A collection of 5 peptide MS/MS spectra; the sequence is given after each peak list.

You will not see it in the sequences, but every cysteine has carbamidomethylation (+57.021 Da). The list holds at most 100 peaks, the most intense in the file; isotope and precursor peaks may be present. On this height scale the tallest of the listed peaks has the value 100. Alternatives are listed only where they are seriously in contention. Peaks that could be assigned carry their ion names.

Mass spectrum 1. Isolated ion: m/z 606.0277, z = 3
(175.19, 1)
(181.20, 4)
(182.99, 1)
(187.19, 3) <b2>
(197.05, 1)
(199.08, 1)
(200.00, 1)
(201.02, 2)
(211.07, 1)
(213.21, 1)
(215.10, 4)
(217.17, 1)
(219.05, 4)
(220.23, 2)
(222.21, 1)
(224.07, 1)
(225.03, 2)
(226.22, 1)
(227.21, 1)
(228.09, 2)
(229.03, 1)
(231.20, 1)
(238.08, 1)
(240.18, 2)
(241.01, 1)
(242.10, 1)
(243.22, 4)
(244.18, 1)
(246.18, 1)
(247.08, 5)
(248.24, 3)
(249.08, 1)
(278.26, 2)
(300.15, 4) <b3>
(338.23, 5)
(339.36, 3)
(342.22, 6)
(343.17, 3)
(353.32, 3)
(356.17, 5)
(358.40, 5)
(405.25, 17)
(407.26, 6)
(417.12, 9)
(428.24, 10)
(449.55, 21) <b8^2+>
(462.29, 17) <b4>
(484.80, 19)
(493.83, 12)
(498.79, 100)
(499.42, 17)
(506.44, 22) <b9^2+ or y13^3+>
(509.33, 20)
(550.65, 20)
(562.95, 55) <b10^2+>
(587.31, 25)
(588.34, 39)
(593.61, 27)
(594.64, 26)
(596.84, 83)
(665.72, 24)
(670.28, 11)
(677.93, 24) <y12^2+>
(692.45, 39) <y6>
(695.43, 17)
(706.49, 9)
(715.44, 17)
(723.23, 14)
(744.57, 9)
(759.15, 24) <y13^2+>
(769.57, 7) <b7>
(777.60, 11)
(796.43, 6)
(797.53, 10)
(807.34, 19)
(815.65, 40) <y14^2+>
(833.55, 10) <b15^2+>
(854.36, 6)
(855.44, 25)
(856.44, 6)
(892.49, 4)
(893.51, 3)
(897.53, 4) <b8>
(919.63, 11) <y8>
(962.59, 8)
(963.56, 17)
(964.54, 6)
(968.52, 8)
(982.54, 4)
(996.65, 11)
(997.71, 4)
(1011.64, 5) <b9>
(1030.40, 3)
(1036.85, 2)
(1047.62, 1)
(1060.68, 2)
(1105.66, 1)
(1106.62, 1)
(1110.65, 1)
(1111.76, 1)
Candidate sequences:
1. DALR[Label:13C(6)]PPLQNINSVQLK[Label:2H(4)] [99%]
Neutral mass: 1815.061 Da

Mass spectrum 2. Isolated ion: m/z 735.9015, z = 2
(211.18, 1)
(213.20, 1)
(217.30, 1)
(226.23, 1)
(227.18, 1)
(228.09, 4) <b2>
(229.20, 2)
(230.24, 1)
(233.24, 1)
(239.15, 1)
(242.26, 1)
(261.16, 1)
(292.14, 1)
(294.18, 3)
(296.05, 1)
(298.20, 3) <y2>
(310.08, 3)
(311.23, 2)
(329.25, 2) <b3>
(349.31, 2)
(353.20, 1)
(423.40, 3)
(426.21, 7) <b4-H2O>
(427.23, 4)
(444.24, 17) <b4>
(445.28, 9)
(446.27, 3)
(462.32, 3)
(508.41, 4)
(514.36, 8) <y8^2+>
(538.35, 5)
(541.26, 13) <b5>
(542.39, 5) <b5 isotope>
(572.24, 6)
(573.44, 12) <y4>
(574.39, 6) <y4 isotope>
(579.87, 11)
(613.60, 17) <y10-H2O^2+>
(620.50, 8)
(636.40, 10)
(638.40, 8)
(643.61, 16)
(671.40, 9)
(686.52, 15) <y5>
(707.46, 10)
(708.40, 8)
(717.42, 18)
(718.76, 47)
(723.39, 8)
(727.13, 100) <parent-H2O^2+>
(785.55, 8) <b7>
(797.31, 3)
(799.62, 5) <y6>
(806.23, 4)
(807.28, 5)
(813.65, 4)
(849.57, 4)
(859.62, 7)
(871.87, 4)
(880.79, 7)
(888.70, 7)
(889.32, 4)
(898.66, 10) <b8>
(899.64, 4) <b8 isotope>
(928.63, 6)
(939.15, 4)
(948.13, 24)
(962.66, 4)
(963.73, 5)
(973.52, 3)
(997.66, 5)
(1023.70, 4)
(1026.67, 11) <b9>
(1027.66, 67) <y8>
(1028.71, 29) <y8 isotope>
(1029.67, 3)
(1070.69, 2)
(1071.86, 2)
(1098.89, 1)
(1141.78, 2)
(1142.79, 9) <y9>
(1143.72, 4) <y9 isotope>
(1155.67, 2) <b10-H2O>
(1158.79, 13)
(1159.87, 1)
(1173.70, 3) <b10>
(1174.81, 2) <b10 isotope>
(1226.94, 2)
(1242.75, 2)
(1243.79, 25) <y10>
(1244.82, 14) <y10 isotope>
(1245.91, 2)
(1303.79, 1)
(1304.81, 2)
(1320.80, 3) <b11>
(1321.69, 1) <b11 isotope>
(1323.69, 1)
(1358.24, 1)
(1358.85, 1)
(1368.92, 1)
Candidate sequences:
1. LNTDPMLLQFFK[Label:2H(4)] [99%]
Neutral mass: 1469.788 Da

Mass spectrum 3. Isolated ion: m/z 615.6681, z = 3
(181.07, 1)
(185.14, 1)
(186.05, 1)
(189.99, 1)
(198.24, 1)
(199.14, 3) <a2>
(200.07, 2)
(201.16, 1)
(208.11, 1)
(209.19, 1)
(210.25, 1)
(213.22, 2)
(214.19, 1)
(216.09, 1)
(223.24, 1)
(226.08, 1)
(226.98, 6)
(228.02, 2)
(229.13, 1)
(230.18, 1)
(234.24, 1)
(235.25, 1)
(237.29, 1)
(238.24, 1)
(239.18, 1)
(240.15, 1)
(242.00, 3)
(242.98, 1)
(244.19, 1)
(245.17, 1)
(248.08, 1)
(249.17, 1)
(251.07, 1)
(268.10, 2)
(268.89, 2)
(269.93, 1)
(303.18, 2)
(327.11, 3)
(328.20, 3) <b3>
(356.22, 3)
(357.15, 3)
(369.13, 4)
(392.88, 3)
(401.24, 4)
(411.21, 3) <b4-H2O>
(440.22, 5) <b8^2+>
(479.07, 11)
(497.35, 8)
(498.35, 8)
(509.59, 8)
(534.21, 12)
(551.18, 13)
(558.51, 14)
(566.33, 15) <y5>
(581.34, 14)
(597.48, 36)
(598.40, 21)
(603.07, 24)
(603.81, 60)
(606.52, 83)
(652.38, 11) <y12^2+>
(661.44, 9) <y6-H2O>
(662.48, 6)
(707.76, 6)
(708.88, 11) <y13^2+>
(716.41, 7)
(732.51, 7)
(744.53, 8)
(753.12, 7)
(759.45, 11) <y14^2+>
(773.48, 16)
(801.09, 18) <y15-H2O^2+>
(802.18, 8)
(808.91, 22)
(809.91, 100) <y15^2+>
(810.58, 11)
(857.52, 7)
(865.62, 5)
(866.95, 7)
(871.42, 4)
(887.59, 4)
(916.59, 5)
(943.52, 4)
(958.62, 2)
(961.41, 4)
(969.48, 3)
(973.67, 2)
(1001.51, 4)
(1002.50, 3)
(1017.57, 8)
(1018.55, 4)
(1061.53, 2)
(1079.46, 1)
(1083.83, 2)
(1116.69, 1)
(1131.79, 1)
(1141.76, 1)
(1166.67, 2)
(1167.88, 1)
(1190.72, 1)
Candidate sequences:
1. LLTTILHSDGDLTEQGK[Label:2H(4)] [99%]
Neutral mass: 1843.982 Da

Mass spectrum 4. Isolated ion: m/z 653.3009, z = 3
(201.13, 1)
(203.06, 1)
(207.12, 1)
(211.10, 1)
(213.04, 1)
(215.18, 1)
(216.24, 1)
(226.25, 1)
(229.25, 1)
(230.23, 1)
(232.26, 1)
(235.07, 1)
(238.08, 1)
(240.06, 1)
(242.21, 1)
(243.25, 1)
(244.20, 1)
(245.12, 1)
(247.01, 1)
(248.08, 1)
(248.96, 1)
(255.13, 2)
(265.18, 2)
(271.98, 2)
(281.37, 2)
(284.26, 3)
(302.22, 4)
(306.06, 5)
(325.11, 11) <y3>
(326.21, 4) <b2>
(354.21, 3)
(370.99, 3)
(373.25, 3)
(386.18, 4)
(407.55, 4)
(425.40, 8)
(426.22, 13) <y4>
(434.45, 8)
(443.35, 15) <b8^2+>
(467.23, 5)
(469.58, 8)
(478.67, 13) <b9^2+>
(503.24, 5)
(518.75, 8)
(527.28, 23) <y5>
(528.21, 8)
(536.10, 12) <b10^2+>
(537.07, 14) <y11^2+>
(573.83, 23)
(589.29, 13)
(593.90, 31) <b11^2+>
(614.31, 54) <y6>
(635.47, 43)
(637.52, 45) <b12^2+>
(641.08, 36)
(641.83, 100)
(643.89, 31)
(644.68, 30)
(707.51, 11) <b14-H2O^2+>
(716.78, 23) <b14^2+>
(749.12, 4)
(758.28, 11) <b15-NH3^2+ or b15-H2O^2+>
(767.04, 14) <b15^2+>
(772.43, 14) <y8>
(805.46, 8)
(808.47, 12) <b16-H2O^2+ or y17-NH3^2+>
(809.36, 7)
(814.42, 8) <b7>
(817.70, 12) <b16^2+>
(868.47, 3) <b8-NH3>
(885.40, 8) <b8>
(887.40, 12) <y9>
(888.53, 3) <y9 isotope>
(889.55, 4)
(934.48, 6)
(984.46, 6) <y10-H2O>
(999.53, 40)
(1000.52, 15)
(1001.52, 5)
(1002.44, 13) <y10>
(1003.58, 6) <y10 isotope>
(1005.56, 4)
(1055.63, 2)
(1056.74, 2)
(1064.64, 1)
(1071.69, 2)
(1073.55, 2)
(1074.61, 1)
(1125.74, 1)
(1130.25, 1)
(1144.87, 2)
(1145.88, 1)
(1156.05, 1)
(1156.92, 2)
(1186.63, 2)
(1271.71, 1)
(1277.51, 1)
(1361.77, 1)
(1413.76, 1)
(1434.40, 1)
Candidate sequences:
1. YR[Label:13C(6)]GDTSQAADDSASTTGSR[Label:13C(6)] [99%]
Neutral mass: 1956.881 Da

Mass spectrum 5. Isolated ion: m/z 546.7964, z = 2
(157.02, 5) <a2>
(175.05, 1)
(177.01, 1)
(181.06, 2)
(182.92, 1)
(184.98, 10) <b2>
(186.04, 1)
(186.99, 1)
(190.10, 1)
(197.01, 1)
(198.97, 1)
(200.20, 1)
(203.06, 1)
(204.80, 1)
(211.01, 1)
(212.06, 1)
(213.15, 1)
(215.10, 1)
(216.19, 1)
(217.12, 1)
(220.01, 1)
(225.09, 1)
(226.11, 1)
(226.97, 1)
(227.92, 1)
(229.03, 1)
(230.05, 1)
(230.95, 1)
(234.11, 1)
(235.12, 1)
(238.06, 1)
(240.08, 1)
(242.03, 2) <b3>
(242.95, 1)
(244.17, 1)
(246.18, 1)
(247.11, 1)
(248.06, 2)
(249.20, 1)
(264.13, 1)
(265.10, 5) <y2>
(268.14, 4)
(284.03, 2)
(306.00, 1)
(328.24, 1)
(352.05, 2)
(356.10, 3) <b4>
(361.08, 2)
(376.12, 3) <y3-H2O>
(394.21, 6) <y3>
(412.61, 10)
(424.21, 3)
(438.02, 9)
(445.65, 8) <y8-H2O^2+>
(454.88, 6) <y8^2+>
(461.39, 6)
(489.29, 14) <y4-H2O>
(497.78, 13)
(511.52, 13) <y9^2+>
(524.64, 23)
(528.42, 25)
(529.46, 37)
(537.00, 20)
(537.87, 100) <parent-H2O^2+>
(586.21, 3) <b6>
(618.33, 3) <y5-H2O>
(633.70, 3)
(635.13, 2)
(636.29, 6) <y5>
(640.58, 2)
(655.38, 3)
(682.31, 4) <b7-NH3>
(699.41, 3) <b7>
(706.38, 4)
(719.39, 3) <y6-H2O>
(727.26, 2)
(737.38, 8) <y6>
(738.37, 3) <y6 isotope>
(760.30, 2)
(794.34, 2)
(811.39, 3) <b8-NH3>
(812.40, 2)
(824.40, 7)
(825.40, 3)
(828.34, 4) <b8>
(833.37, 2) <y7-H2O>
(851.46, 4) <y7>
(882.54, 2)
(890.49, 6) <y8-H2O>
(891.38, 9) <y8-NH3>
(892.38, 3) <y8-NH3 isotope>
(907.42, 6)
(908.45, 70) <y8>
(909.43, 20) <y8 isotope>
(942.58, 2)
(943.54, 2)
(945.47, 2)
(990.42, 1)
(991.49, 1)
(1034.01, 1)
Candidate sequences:
1. AIGNTELENK[Label:2H(4)] [99%]
Neutral mass: 1091.578 Da

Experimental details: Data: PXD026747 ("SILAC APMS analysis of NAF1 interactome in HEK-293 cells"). The sample derives from Homo sapiens. Proteolytic enzyme: trypsin. Measured on LTQ Orbitrap Elite. The fragment scans are low resolution (about ±0.5 m/z).